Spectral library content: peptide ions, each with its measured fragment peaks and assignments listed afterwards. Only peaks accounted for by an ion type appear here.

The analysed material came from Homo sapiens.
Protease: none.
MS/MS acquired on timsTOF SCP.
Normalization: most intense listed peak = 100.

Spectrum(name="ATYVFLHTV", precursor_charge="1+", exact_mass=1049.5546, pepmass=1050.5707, peakList=[(336.158,18,"b3"),(338.188,76,"y3-H2O"),(356.193,100,"y3"),(398.221,41,"internal FLH"),(451.271,16,"y4-H2O"),(469.278,29,"y4"),(497.285,20,"internal VFLH"),(499.261,9,"internal FLHT"),(511.256,22,"internal TYVF"),(554.304,29,"a5"),(582.293,37,"b5"),(598.332,13,"y5-H2O"),(616.346,38,"y5"),(667.377,10,"a6"),(695.374,33,"b6"),(804.437,14,"a7"),(832.441,56,"b7"),(878.483,13,"y7"),(905.491,15,"a8"),(933.484,19,"b8"),(1032.557,29,"prec-H2O")])
Estimated confidence: 99%

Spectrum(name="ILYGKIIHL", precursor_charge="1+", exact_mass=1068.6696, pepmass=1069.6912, peakList=[(251.150,6,"y2-H2O"),(269.159,7,"y2"),(334.171,3,"internal LYG"),(349.191,10,"internal YGK"),(364.237,9,"y3-H2O"),(382.248,6,"y3"),(390.238,10,"b3"),(412.288,4,"internal GKII"),(447.269,6,"b4"),(462.270,15,"internal LYGK"),(495.333,7,"y4"),(547.366,10,"a5"),(557.343,10,"b5-H2O"),(575.357,100,"b5"),(623.424,11,"y5"),(660.448,21,"a6"),(670.427,17,"b6-H2O"),(688.440,56,"b6"),(801.527,43,"b7"),(843.506,9,"y7"),(910.601,10,"a8"),(938.589,8,"b8"),(956.588,14,"y8"),(1051.697,3,"prec-H2O")])
Estimated confidence: 99%